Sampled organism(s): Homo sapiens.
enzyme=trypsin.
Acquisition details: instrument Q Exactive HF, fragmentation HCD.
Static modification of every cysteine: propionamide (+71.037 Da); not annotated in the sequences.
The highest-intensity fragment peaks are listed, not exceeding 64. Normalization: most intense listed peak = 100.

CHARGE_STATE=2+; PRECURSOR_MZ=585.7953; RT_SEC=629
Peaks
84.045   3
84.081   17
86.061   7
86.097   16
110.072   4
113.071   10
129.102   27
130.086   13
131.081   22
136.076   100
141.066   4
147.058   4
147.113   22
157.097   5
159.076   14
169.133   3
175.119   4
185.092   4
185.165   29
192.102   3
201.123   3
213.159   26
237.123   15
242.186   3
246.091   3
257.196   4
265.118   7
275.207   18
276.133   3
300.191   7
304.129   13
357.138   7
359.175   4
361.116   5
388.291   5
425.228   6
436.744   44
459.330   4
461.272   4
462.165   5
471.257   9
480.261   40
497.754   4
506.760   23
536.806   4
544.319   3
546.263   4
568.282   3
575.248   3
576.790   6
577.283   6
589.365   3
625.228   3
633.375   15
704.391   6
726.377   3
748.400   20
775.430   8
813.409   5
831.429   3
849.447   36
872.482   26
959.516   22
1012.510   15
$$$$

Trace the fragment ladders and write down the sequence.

A precursor at m/z 585.7953 with charge 2+ means a neutral mass of 1169.576 Da.

y series, C-terminal residue first, counted from water plus a proton (19.018):
y1 147.113: +128.095 = K
y2 275.207: +128.094 = K
y3 388.291: +113.084 = L/I
y4 459.330: +71.039 = A
y5 633.375: +174.045 = C(+71.04)
y6 748.400: +115.025 = D
y7 849.447: +101.047 = T
y8 1012.510: +163.063 = Y
Gap between the last y ion and the whole peptide (MH+): 158.07 = a gap (could be A + S, or G + T, in either order)

Partial sequence: <gap 158.07>YTDCALKK. Read L as L or I.

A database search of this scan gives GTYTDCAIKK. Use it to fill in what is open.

158.07: GT, 158.069 by calculation
Its calculated mass is 1169.575 Da, and the precursor gives 1169.576.

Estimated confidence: secure, 99%
Fragment ions: Imm-K-NH3 at 84.081, Imm-L/I at 86.097, y1-H2O at 129.102, y1-NH3 at 130.086, a2 at 131.081, Imm-Y at 136.076, b2-H2O at 141.066, y1 at 147.113, b2 at 159.076, internal TY-CO at 237.123, internal IK at 242.186, internal CA at 246.091, y2-H2O at 257.196, internal TY at 265.118, y2 at 275.207, b3-H2O at 304.129, internal CAI at 359.175, internal DCA at 361.116, y3 at 388.291, y7²⁺ at 425.228, y4 at 459.330, internal TDCA at 462.165, y8-H2O²⁺ at 497.754, y8²⁺ at 506.760, precursor-H2O²⁺ at 576.790, precursor-NH3²⁺ at 577.283, y5 at 633.375, y6 at 748.400, y7 at 849.447, y8 at 1012.510
Further peaks fit a co-eluting peptide: VLSPADKTNVK, 2+, precursor 586.34. Ions: b2 at 213.159, b3 at 300.191, y4 at 461.272, y5 at 589.365, y6 at 704.391, y7 at 775.430, y8 at 872.482, y9 at 959.516